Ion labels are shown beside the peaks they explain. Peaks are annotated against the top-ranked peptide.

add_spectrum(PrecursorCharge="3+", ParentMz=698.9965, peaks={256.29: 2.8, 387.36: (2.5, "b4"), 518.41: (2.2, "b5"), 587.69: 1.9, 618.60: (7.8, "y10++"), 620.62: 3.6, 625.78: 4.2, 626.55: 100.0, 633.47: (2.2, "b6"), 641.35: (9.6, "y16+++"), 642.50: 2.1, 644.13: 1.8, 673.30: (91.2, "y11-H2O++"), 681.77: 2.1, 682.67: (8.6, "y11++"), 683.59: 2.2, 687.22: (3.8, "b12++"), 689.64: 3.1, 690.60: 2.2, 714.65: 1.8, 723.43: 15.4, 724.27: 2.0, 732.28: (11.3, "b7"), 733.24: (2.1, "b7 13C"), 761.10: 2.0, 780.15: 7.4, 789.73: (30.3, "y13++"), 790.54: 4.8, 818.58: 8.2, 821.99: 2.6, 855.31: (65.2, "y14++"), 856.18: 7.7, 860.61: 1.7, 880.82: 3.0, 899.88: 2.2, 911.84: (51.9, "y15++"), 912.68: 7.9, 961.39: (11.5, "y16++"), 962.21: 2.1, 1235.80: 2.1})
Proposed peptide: SSVLMDVKPWDDETDMVK
Certainty: 0.90
Elemental formula: C90H143N21O32S2
Calculated mass: 2093.9649 Da
Precursor mass error: +1.3 ppm
Measured neutral mass: 2093.968 Da
Order not shown by the fragments: P9-D12, E13-K18

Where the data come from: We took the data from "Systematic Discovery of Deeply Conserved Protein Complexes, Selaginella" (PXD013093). Sample organism: Selaginella moellendorffii. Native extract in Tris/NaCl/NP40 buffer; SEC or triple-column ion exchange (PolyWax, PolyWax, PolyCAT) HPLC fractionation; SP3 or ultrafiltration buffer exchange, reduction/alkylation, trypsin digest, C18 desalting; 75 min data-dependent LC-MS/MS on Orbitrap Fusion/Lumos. Sample conditions: run type: fraction series; material: green tissue; extract: native protein extract, size exclusion chromatography; fraction: SEC fraction 20. enzyme=trypsin. The instrument in this experiment was Orbitrap Fusion Lumos. Fragment m/z values are accurate only to about 0.5.